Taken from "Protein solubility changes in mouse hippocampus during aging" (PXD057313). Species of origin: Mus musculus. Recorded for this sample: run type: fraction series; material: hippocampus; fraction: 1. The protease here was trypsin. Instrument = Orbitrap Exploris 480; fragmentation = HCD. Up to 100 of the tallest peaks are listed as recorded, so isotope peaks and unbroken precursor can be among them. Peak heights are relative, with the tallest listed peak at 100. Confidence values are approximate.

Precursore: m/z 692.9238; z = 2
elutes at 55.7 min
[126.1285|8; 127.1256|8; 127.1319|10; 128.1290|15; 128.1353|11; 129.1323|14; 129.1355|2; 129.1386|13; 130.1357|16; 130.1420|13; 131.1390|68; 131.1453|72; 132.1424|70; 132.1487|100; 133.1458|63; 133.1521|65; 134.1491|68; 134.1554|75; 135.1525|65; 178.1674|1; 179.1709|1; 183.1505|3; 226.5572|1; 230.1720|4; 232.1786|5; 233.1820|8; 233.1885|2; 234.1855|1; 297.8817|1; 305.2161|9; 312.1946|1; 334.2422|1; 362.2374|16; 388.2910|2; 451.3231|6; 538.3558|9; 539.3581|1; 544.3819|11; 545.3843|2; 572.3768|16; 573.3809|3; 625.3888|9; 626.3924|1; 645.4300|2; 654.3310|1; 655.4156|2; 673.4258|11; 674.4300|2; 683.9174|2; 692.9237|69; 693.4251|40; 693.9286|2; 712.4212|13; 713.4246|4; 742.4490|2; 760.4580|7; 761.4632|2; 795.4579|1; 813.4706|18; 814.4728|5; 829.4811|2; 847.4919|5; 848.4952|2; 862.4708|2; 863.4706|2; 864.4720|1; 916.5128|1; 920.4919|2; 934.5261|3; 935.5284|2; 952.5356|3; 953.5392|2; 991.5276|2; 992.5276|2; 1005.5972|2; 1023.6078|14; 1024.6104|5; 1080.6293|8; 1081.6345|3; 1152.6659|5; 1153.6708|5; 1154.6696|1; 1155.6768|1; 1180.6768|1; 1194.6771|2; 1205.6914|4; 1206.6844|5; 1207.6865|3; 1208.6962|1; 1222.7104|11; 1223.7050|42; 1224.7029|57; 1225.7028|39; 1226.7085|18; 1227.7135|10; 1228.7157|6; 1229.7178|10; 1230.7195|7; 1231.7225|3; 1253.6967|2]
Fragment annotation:
m/z 126.1285: reporter
m/z 127.1256: reporter
m/z 127.1319: reporter
m/z 128.1290: reporter
m/z 128.1353: reporter
m/z 129.1323: reporter
m/z 129.1355: reporter
m/z 129.1386: reporter
m/z 130.1357: reporter
m/z 130.1420: reporter
m/z 131.1390: reporter
m/z 131.1453: reporter
m/z 132.1424: reporter
m/z 132.1487: reporter
m/z 133.1458: reporter
m/z 133.1521: reporter
m/z 134.1491: reporter
m/z 134.1554: reporter
m/z 135.1525: reporter
m/z 305.2161: intact tag
m/z 312.1946: internal PIT
m/z 334.2422: a1
m/z 362.2374: b1
m/z 451.3231: y1
m/z 538.3558: y2
m/z 539.3581: y2 iso1
m/z 544.3819: a3
m/z 545.3843: a3 iso1
m/z 572.3768: b3
m/z 573.3809: b3 iso1
m/z 625.3888: y3
m/z 626.3924: y3 iso1
m/z 645.4300: a4
m/z 655.4156: b4-H2O
m/z 673.4258: b4
m/z 674.4300: b4 iso1
m/z 683.9174: precursor-H2O^2
m/z 692.9237: precursor^2
m/z 693.4251: precursor^2 iso1
m/z 693.9286: precursor^2 iso2
m/z 712.4212: y4
m/z 713.4246: y4 iso1
m/z 742.4490: b5-H2O
m/z 760.4580: b5
m/z 761.4632: b5 iso1
m/z 795.4579: y5-H2O
m/z 813.4706: y5
m/z 814.4728: y5 iso1
m/z 829.4811: b6-H2O
m/z 847.4919: b6
m/z 848.4952: b6 iso1
m/z 916.5128: b7-H2O
m/z 934.5261: b7
m/z 935.5284: b7 iso1
m/z 1005.5972: y7-H2O
m/z 1023.6078: y7
m/z 1024.6104: y7 iso1
Candidates, best first:
#1 (+304.21)-GPITSSSK(+304.21), almost certain, 99%
Formula: C48[13C]14H107N11[15N]4O19
Error: +8.1 ppm
Bond coverage: 6 of 7
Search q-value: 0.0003
Measured neutral mass: 1383.833 Da
Order taken from the database: P2-I3